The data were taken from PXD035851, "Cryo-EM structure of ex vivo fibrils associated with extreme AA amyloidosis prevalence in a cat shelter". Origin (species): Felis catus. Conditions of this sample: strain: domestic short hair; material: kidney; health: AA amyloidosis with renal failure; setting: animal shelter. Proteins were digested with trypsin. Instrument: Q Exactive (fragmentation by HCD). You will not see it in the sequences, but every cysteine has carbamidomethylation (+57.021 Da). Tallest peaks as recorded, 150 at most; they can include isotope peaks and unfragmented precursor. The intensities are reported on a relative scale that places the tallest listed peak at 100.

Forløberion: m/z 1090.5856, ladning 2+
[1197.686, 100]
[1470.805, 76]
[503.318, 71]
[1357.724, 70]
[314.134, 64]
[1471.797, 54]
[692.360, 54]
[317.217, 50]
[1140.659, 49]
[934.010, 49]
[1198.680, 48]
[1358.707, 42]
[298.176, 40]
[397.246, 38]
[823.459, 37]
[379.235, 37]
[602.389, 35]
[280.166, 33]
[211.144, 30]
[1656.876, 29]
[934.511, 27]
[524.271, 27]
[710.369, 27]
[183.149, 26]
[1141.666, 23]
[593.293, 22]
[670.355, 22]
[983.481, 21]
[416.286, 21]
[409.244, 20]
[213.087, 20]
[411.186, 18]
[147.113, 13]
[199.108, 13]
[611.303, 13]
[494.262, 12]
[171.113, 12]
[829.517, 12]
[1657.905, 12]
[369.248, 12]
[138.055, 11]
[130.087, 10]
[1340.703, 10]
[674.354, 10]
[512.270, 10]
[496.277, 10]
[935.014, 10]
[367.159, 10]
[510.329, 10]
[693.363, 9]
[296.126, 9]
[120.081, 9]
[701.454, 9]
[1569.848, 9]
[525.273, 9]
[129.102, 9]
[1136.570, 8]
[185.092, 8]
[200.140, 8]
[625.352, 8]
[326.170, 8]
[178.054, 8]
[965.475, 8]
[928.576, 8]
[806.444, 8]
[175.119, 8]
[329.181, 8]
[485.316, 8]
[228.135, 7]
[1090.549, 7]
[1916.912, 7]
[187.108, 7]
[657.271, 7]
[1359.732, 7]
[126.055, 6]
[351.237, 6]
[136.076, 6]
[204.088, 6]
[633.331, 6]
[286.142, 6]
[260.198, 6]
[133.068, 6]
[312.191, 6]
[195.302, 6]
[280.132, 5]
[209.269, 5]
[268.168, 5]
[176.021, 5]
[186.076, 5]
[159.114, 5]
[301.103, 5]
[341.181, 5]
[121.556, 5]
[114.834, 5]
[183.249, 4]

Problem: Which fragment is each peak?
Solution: {"147.113": "y1 +K", "260.198": "y2 +I", "317.217": "y3 +G", "416.286": "y4 +V", "503.318": "y5 +S", "602.389": "y6 +V", "701.454": "y7 +V", "829.517": "y8 +Q", "928.576": "y9 +V", "1140.659": "y11 +PD", "1197.686": "y12 +G", "1357.724": "y13 +C", "1470.805": "y14 +L", "1569.848": "y15 +V", "1656.876": "y16 +S", "934.010": "y18^2 +PL", "213.087": "b2 +DP", "314.134": "b3 +T", "411.186": "b4 +P", "524.271": "b5 +L", "611.303": "b6 +S", "710.369": "b7 +V", "823.459": "b8 +L", "983.481": "b9 +C", "129.102": "y1-H2O", "130.087": "y1-NH3", "485.316": "y5-H2O", "1340.703": "y13-NH3", "670.355": "y13-H2O^2", "296.126": "b3-H2O", "593.293": "b6-H2O", "692.360": "b7-H2O", "965.475": "b9-H2O", "185.092": "a2", "286.142": "a3", "496.277": "a5", "159.114": "int(SV-CO)", "171.113": "int(GI)", "183.149": "int(PL-CO)", "187.108": "int(SV)", "199.108": "int(PT)", "200.140": "int(VQ-CO)", "211.144": "int(PL)", "228.135": "int(VQ)", "280.166": "int(PLS-H2O)", "298.176": "int(PLS)", "312.191": "int(TPL)", "397.246": "int(PLSV)", "409.244": "int(PTPL)", "510.329": "int(PLSVL)", "525.273": "b5 isotope", "693.363": "b7-H2O isotope", "934.511": "y18^2 isotope", "935.014": "y18^2 2nd isotope", "1141.666": "y11 isotope", "1198.680": "y12 isotope", "1471.797": "y14 isotope"}

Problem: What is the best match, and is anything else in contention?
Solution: {"DPTPLSVLCGPDVQVVSVGIK": 0.99}

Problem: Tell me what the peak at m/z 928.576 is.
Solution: The ion y9 accounts for m/z 928.576: the last 9 residues (VQVVSVGIK), charge 1+.